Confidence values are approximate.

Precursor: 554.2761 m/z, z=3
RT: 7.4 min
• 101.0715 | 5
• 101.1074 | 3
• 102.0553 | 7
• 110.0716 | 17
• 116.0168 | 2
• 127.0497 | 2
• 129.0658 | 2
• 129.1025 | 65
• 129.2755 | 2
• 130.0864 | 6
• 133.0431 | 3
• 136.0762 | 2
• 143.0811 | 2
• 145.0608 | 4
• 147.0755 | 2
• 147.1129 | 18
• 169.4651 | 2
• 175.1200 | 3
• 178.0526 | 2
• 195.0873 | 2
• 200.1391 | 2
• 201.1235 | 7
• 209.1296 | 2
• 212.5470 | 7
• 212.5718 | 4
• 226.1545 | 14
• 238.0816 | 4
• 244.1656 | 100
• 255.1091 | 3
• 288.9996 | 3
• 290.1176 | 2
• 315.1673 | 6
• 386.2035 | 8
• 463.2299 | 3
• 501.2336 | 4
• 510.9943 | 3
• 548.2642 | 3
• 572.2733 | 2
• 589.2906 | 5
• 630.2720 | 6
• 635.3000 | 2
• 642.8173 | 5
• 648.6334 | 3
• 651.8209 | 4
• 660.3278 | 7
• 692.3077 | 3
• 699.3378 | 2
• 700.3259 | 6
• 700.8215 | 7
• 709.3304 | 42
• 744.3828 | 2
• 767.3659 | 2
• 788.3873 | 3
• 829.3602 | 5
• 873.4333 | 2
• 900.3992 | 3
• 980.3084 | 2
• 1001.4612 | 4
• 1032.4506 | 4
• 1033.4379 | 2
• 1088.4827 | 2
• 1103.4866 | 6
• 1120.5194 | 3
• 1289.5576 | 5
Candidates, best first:
  KSNSTAAQEDAKADPK (confidence 99%)
Modified residues: none; Chemical formula: C67H113N21O28; Theoretical neutral mass: 1659.8064 Da; Precursor error: +0.0 ppm; Matched intensity: 73%; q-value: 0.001; Protein match: Zinc finger protein 185 (ZNF185, O15231); Residues: 387-402; Species: Homo sapiens
Explained peaks:
mz,ion
147.1129,y1
244.1656,y2
744.3828,y7
873.4333,y8
589.2906,b6
660.3278,b7
788.3873,b8
1032.4506,b10
1103.4866,b11
651.8209,b13^2+
709.3304,b14^2+
129.1025,y1-H2O
130.0864,y1-NH3
226.1545,y2-H2O
501.2336,b5-NH3
572.2733,b6-NH3
900.3992,b9-NH3
642.8173,b13-H2O^2+
700.3259,b14-H2O^2+
700.8215,b14-NH3^2+
101.1074,a1
548.2642,parent-H2O^3+
143.0811,internal AA
200.1391,internal AK
315.1673,internal DAK
386.2035,internal DAKA
101.0715,Q immonium
102.0553,E immonium

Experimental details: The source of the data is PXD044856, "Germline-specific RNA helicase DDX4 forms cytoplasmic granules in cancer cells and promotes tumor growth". The analysed material came from Homo sapiens. Conditions of this sample: treatment: control IgG immunoprecipitation; extract: immunoprecipitate. Enzymatic digestion was performed using trypsin. The mass spectrometer used was LTQ Orbitrap Elite, with HCD as the fragmentation method.